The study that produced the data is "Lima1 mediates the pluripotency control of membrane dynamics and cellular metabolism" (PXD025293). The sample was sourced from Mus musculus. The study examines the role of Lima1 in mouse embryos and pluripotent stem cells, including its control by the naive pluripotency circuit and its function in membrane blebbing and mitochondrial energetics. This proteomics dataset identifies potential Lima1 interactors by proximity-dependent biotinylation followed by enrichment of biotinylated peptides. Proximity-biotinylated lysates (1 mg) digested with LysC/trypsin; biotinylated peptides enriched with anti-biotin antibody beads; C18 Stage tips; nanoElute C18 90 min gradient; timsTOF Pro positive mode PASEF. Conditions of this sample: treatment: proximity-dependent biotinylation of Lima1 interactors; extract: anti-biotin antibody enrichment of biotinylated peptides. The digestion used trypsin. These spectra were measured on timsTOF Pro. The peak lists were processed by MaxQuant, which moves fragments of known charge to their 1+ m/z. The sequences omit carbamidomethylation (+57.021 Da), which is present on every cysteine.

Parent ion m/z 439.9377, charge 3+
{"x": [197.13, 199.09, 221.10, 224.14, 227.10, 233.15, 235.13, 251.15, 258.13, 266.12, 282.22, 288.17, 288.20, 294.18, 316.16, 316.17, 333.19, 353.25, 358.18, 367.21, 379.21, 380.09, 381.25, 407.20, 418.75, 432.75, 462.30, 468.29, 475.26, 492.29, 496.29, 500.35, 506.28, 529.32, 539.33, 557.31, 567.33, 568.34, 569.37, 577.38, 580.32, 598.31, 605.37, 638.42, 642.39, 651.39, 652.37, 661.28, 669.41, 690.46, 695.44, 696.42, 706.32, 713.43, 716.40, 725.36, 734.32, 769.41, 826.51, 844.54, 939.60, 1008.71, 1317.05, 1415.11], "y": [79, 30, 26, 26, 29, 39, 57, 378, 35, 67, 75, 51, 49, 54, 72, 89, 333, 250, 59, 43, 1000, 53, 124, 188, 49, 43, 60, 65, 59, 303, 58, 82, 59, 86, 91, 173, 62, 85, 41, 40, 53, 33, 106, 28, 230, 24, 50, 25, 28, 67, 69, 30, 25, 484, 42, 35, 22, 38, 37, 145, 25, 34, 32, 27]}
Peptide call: LHQLLALT[Dehydrated]LWK (0.85)
Mods: dehydration on T8
Elemental formula: C65H104N16O13
Theoretical neutral mass: 1316.7969 Da
Error: -4.2 ppm
Bonds covered: 7 of 10
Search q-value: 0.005
Precursor neutral mass: 1316.791 Da
Interpreted peaks:
379.21 → b3
713.43 → y6
251.15 → b2
333.19 → y2
492.29 → b4
642.39 → y5
381.25 → int LALT[Dehydrated]
605.37 → b5
529.32 → y4
197.13 → int LT[Dehydrated]
316.16 → y2-NH3
266.12 → int HQ
475.26 → b4-NH3
496.29 → int LT[Dehydrated]LW
294.18 → b5-H2O++
577.38 → a5
826.51 → y7
939.60 → y8